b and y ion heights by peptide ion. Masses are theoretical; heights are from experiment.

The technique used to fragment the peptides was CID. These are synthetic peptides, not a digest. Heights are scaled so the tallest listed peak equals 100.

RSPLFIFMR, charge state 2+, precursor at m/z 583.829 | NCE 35
175.119 11.00 = y1+
244.140 13.00 = b2+
283.660 1.00 = y4++
306.159 3.00 = y2+
341.193 2.00 = b3+
357.194 3.00 = y5++
357.719 11.00 = b6++
413.736 4.00 = y6++
431.253 4.00 = b7++
453.228 25.00 = y3+
454.277 8.00 = b4+
462.262 13.00 = y7++
505.778 14.00 = y8++
566.312 100.00 = y4+
601.346 14.00 = b5+
713.380 13.00 = y5+
714.430 35.01 = b6+
826.464 8.00 = y6+
861.498 25.00 = b7+
923.517 50.98 = y7+
992.539 36.01 = b8+
1010.549 46.00 = y8+

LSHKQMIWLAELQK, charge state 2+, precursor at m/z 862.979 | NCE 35
275.171 2.00 = y2+
338.182 8.00 = b3+
388.255 11.00 = y3+
466.277 16.00 = b4+
500.795 3.00 = y8++
517.298 16.00 = y4+
569.315 3.00 = b9++
588.335 25.00 = y5+
594.336 16.00 = b5+
604.834 3.00 = b10++
669.355 9.00 = b11++
694.392 15.00 = y11++
701.419 24.00 = y6+
725.376 18.01 = b6+
725.897 77.00 = b12++
762.921 100.00 = y12++
789.927 33.01 = b13++
806.437 14.00 = y13++
838.460 45.00 = b7+
887.499 58.01 = y7+
1000.583 34.01 = y8+
1024.540 20.00 = b8+
1131.623 46.00 = y9+
1137.624 26.00 = b9+
1208.661 24.00 = b10+
1259.682 75.98 = y10+
1337.703 18.01 = b11+
1387.777 26.00 = y11+
1450.787 16.00 = b12+
1578.846 21.00 = b13+

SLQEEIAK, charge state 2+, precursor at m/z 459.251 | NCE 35
147.113 2.00 = y1+
201.123 31.01 = b2+
218.150 7.00 = y2+
329.182 5.00 = b3+
331.234 3.00 = y3+
359.193 50.98 = y6++
415.735 6.00 = y7++
587.267 2.00 = b5+
589.319 32.01 = y5+
700.351 9.00 = b6+
717.378 100.00 = y6+
771.388 5.00 = b7+

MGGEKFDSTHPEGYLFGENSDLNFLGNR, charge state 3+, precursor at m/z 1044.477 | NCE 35
346.183 8.00 = y3+
375.133 5.00 = b4+
459.267 10.00 = y4+
503.228 4.00 = b5+
545.735 6.00 = b10++
575.286 1.00 = y10++
606.336 12.00 = y5+
650.297 8.00 = b6+
658.782 15.00 = b12++
668.318 2.00 = y12++
687.293 9.00 = b13++
720.379 20.00 = y6+
741.852 6.00 = y13++
765.324 21.00 = b7+
768.825 29.00 = b14++
798.394 4.00 = y14++
825.367 39.99 = b15++
833.463 45.00 = y7+
852.356 4.00 = b8+
898.901 46.00 = b16++
908.437 4.00 = y16++
927.412 16.00 = b17++
948.490 18.01 = y8+
953.403 12.00 = b9+
972.958 6.00 = y17++
991.933 36.01 = b18++
1021.484 100.00 = y18++
1035.522 17.00 = y9+
1090.462 97.02 = b10+
1092.471 26.00 = b20++
1140.538 8.00 = y20++
1149.565 45.00 = y10+
1184.054 35.01 = y21++
1187.515 2.00 = b11+
1206.526 18.99 = b22++
1241.567 18.01 = y22++
1263.547 20.00 = b23++
1278.607 14.00 = y11+
1315.101 31.01 = y23++
1316.558 21.00 = b12+
1335.629 66.99 = y12+
1337.082 31.01 = b24++
1373.579 3.00 = b13+
1379.149 12.00 = y24++
1393.624 23.00 = b25++
1422.135 6.00 = b26++
1443.670 2.00 = y25++
1472.181 3.00 = y26++
1479.156 9.00 = b27++
1482.697 38.99 = y13+
1500.692 5.00 = y27++
1536.642 4.00 = b14+
1595.781 12.00 = y14+
1649.726 7.00 = b15+
1758.845 2.00 = y15+
1796.795 2.00 = b16+
1815.866 7.00 = y16+
1944.909 1.00 = y17+

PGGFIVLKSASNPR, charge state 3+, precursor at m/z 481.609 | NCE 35
155.081 4.00 = b2+
175.119 2.00 = y1+
212.103 3.00 = b3+
272.172 4.00 = y2+
316.162 2.00 = y6++
359.171 12.00 = b4+
380.209 16.00 = y7++
386.215 4.00 = y3+
406.755 4.00 = b8++
436.751 16.00 = y8++
450.271 6.00 = b9++
472.255 12.00 = b5+
473.247 17.00 = y4+
486.285 9.00 = y9++
529.306 2.00 = b11++
542.827 100.00 = y10++
544.284 12.00 = y5+
571.324 8.00 = b6+
586.327 3.00 = b12++
616.362 23.00 = y11++
631.316 34.01 = y6+
634.854 2.00 = b13++
644.872 87.01 = y12++
673.383 10.00 = y13++
684.408 10.00 = b7+
759.411 5.00 = y7+
812.503 3.00 = b8+
872.495 1.00 = y8+

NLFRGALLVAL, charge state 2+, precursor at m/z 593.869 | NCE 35
203.139 8.00 = y2+
302.207 5.00 = y3+
415.292 4.00 = y4+
443.269 8.00 = b8++
480.305 4.00 = y9++
492.803 62.01 = b9++
528.376 100.00 = y5+
531.304 2.00 = b4+
536.847 3.00 = y10++
659.362 3.00 = b6+
772.446 9.00 = b7+
812.535 1.00 = y8+
885.531 25.00 = b8+
959.604 3.00 = y9+
984.599 33.01 = b9+
1055.636 4.00 = b10+

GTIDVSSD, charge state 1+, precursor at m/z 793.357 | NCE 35
308.109 4.00 = y3+
387.187 10.00 = b4+
407.177 7.00 = y4+
486.256 100.00 = b5+
522.204 9.00 = y5+
573.288 34.01 = b6+
635.288 8.00 = y6+
660.320 18.01 = b7+

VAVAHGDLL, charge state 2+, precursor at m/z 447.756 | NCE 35
132.102 12.00 = y1+
171.113 25.00 = b2+
245.186 15.00 = y2+
270.181 6.00 = b3+
313.169 2.00 = y6++
325.666 3.00 = b7++
341.218 2.00 = b4+
362.703 13.00 = y7++
382.208 22.00 = b8++
398.222 2.00 = y8++
417.234 2.00 = y4+
478.277 5.00 = b5+
554.293 5.00 = y5+
625.330 21.00 = y6+
650.326 26.00 = b7+
724.399 77.00 = y7+
763.410 100.00 = b8+
795.436 15.00 = y8+

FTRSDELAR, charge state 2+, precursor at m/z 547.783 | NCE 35
175.119 17.00 = y1+
246.156 6.00 = y2+
249.123 4.00 = b2+
359.240 41.99 = y3+
405.224 10.00 = b3+
423.725 9.00 = y7++
460.727 3.00 = b8++
474.249 7.00 = y8++
488.283 98.00 = y4+
492.257 3.00 = b4+
603.310 8.00 = y5+
607.283 100.00 = b5+
690.342 36.01 = y6+
736.326 46.00 = b6+
849.410 26.00 = b7+
920.447 47.00 = b8+
947.490 1.00 = y8+

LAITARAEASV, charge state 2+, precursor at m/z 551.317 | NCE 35
185.128 4.00 = b2+
205.118 8.00 = y2+
276.155 8.00 = y3+
298.213 4.00 = b3+
349.221 1.00 = b7++
399.260 4.00 = b4+
402.714 3.00 = y8++
405.198 4.00 = y4+
413.743 3.00 = b8++
449.261 9.00 = b9++
459.256 21.00 = y9++
470.297 14.00 = b5+
476.235 11.00 = y5+
492.777 100.00 = b10++
494.775 14.00 = y10++
626.398 7.00 = b6+
632.336 16.00 = y6+
697.436 5.00 = b7+
703.373 12.00 = y7+
804.421 20.00 = y8+
826.478 28.00 = b8+
897.515 32.01 = b9+
917.505 16.00 = y9+
984.547 9.00 = b10+
988.542 4.00 = y10+

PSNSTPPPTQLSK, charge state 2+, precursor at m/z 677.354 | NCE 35
299.135 5.00 = b3+
337.198 1.00 = y6++
347.229 2.00 = y3+
386.167 3.00 = b4+
434.250 9.00 = y8++
475.287 2.00 = y4+
484.774 1.00 = y9++
487.215 10.00 = b5+
584.267 6.00 = b6+
585.312 12.00 = y11++
628.828 1.00 = y12++
770.441 7.00 = y7+
867.493 100.00 = y8+
879.421 1.00 = b9+
968.541 10.00 = y9+
1007.479 1.00 = b10+
1055.573 4.00 = y10+
1120.563 1.00 = b11+
1169.616 3.00 = y11+
1207.595 2.00 = b12+

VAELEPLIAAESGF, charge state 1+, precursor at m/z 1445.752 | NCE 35
413.239 3.00 = b4+
510.219 2.00 = y5+
542.282 2.00 = b5+
694.341 14.00 = y7+
752.419 13.00 = b7+
807.425 15.00 = y8+
865.503 89.01 = b8+
904.477 100.00 = y9+
936.540 60.99 = b9+
1007.577 85.01 = b10+
1033.520 13.00 = y10+
1136.620 93.99 = b11+
1146.604 6.00 = y11+
1223.652 54.98 = b12+
1275.647 9.00 = y12+
1280.673 75.98 = b13+

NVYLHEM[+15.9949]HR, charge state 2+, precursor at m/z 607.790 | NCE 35
175.119 2.00 = y1+
214.119 6.00 = b2+
294.632 2.00 = y4++
312.178 5.00 = y2+
314.166 1.00 = b5++
363.161 15.00 = y5++
377.182 43.99 = b3+
378.687 6.00 = b6++
419.703 10.00 = y6++
452.205 2.00 = b7++
459.213 15.00 = y3+
490.266 13.00 = b4+
501.235 100.00 = y7++
520.735 4.00 = b8++
550.769 17.00 = y8++
588.256 32.01 = y4+
627.325 11.00 = b5+
725.315 58.98 = y5+
756.367 14.00 = b6+
838.399 33.01 = y6+
903.403 6.00 = b7+
1001.462 22.00 = y7+
1040.462 13.00 = b8+